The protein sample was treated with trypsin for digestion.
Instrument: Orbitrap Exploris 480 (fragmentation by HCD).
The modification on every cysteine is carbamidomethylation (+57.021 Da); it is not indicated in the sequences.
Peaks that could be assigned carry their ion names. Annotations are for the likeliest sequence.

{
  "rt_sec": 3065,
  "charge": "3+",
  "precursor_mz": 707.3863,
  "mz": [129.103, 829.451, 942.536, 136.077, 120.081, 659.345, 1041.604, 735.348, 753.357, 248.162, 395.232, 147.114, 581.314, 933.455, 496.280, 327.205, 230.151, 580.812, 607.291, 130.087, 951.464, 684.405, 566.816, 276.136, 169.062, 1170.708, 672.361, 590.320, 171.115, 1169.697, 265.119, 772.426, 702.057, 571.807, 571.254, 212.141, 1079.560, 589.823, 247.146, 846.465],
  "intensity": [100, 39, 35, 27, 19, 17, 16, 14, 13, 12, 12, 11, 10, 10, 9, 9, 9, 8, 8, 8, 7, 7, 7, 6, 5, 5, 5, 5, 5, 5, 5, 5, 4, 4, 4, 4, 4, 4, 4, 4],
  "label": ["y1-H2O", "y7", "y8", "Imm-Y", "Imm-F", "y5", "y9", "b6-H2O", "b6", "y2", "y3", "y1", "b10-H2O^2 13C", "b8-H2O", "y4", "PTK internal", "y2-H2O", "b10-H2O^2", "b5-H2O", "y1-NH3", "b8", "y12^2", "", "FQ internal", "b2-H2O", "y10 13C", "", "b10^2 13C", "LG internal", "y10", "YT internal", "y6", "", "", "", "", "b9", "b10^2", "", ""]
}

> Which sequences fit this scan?
EGYKFQPTKVLGIYTFTK
Confidence: almost certain
Lower-ranked matches: n/a

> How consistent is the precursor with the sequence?
The calculated m/z comes out at 707.3857, for an error of +0.8 ppm.

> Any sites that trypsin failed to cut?
Uncut after K4 and K9; total 2.